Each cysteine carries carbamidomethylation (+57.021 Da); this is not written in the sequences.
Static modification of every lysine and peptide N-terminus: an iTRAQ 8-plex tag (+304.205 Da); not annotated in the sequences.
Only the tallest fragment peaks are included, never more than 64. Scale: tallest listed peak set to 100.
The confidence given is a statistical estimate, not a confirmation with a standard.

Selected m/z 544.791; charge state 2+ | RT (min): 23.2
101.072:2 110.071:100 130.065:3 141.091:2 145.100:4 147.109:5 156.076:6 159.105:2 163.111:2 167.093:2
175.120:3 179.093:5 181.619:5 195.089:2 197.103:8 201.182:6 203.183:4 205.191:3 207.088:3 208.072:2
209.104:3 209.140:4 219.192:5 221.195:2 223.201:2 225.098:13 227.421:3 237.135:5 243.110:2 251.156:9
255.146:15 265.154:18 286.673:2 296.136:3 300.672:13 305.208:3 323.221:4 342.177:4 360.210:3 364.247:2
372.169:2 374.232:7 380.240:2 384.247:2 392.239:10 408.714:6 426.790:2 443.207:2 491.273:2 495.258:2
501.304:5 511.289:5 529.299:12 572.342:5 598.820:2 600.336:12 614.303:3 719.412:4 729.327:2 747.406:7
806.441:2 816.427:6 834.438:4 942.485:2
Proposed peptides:
- SHAFSHV, 0.90
Modified residues: only the fixed ones | Calculated mass: 1087.5717 Da | Bonds covered: 5 of 6
What each peak is:
m/z 110.071: H immonium
m/z 255.146: y2
m/z 225.098: internal-SH
m/z 600.336: b3
m/z 529.299: b2
m/z 392.239: b1
m/z 197.103: internal-SH-CO
m/z 747.406: b4
m/z 408.714: b5-H2O^2
m/z 816.427: b5-H2O
m/z 572.342: a3
m/z 237.135: y2-H2O
m/z 511.289: b2-H2O
m/z 501.304: a2
m/z 342.177: y3
m/z 719.412: a4
m/z 834.438: b5
m/z 209.104: internal-HA
m/z 305.208: tag ion
m/z 207.088: internal-SH-H2O
m/z 806.441: a5
m/z 364.247: a1

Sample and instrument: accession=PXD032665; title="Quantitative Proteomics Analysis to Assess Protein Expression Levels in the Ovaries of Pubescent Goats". Organism(s): Capra hircus. Proteolytic enzyme: trypsin. The experiment used Q Exactive HF as its mass spectrometer.